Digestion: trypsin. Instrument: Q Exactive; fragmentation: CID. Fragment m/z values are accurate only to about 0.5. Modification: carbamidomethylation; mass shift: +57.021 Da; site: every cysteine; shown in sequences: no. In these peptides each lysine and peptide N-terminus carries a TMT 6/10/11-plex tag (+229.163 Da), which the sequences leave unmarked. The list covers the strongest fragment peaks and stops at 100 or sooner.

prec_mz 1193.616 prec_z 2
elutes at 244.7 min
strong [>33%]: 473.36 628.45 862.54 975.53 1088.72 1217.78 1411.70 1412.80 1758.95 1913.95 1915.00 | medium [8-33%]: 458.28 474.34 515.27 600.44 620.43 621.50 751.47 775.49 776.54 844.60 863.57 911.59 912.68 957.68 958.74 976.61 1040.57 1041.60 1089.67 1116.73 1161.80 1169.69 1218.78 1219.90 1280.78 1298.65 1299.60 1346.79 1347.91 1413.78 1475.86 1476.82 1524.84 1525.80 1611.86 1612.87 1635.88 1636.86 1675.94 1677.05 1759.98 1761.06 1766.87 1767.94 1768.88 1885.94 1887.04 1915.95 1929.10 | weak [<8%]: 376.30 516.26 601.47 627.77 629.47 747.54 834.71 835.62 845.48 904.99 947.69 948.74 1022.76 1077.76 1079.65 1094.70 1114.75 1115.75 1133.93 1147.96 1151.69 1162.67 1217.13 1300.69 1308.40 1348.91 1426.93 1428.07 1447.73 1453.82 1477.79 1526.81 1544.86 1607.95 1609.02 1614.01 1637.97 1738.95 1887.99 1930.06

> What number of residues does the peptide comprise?
16 residues.

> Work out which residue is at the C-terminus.
Lysine, K.

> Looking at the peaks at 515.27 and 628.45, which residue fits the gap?
Gap 113.18: leucine or isoleucine (L/I), residue mass 113.08.

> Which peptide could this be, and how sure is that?
1) PMGIFSILEEECMFPK (prob. 99%)

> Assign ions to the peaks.
376.30 [y1], 458.28 [b2], 473.36 [y2], 474.34 [y2 isotope], 515.27 [b3], 516.26 [b3 isotope], 600.44 [a4], 620.43 [y3], 621.50 [y3 isotope], 628.45 [b4], 629.47 [b4 isotope], 747.54 [a5], 751.47 [y4], 775.49 [b5], 776.54 [b5 isotope], 844.60 [b6-H2O], 862.54 [b6], 863.57 [b6 isotope], 911.59 [y5], 912.68 [y5 isotope], 947.69 [a7], 957.68 [b7-H2O], 958.74 [b7-H2O isotope], 975.53 [b7], 976.61 [b7 isotope], 1040.57 [y6], 1041.60 [y6 isotope], 1088.72 [b8], 1089.67 [b8 isotope], 1151.69 [y7-H2O], 1169.69 [y7], 1217.78 [b9], 1218.78 [b9 isotope], 1298.65 [y8], 1299.60 [y8 isotope], 1346.79 [b10], 1347.91 [b10 isotope], 1411.70 [y9], 1412.80 [y9 isotope], 1475.86 [b11], 1476.82 [b11 isotope], 1524.84 [y10], 1525.80 [y10 isotope], 1607.95 [a12], 1611.86 [y11], 1612.87 [y11 isotope], 1635.88 [b12], 1636.86 [b12 isotope], 1738.95 [a13], 1758.95 [y12], 1759.98 [y12 isotope], 1766.87 [b13], 1767.94 [b13 isotope], 1885.94 [a14], 1913.95 [b14], 1915.00 [b14 isotope], 1929.10 [y14], 1930.06 [y14 isotope]

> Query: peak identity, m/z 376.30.
m/z 376.30 = y1; the last residue (K), charge 1+.

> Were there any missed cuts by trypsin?
Missed cleavages: none.